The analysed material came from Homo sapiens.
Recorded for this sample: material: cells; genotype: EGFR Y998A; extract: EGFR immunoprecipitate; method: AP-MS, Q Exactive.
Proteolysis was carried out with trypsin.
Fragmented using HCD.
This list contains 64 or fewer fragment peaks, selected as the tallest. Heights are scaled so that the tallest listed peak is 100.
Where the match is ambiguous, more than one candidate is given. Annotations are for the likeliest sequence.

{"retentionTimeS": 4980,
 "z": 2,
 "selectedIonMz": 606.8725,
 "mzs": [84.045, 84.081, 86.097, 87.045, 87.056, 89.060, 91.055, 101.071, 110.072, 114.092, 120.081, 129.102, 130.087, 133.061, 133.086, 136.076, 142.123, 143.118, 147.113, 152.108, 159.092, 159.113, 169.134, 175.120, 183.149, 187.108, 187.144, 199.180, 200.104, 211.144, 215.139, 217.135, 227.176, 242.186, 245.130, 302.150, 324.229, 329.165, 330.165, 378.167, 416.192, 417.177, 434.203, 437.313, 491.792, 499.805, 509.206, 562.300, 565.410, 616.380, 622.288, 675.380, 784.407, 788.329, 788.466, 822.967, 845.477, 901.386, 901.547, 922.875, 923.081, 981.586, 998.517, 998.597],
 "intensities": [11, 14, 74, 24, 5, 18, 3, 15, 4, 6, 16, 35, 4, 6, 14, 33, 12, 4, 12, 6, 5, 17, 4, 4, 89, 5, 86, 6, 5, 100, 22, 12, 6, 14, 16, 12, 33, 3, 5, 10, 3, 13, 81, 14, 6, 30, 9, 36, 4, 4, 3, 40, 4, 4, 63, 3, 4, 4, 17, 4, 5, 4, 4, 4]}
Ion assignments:
y1	147.113
y1-H2O	129.102
y1-NH3	130.087
a2	187.108
K-NH3 immonium	84.081
L/I immonium	86.097
Putative peptide: N(deam)VPLILKRMK (prob. 0.45)
Neutral mass: 1211.730 Da